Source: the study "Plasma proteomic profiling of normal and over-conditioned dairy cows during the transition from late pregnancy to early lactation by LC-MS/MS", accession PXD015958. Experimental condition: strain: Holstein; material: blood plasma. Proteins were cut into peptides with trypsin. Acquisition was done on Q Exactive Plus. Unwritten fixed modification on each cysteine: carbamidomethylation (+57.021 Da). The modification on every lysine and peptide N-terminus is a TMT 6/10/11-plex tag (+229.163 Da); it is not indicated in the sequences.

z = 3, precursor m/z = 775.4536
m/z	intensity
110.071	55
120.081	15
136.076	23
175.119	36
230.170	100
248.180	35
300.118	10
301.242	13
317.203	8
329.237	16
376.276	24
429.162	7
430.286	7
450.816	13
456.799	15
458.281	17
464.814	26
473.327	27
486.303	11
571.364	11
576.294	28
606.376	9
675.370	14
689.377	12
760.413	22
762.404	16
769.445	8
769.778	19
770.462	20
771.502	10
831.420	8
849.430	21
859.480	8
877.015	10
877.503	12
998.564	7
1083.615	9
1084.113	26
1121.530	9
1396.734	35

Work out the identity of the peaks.
230.170: tag ion, 110.071: imm. H, 175.119: y1, 1396.734: y12, 464.814: b4²⁺, 770.462: b10²⁺, 769.778: precursor-NH3³⁺, 458.281: b2, 329.237: b1, 120.081: imm. F, 301.242: a1, 877.503: y13²⁺, 571.364: b3, 877.015: b12²⁺, 606.376: b7²⁺, 769.445: precursor-H2O³⁺, 998.564: y15²⁺, 430.286: a2

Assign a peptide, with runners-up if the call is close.
VELKPGETLNVNFHLR
Assignment confidence: 99%
Other possibilities: nothing close

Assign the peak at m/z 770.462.
The peak at m/z 770.462 comes from b10²⁺, that is, the first 10 residues (VELKPGETLN), charge 2+.

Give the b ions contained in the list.
b1, b2, b3, b4, b7, b10 and b12.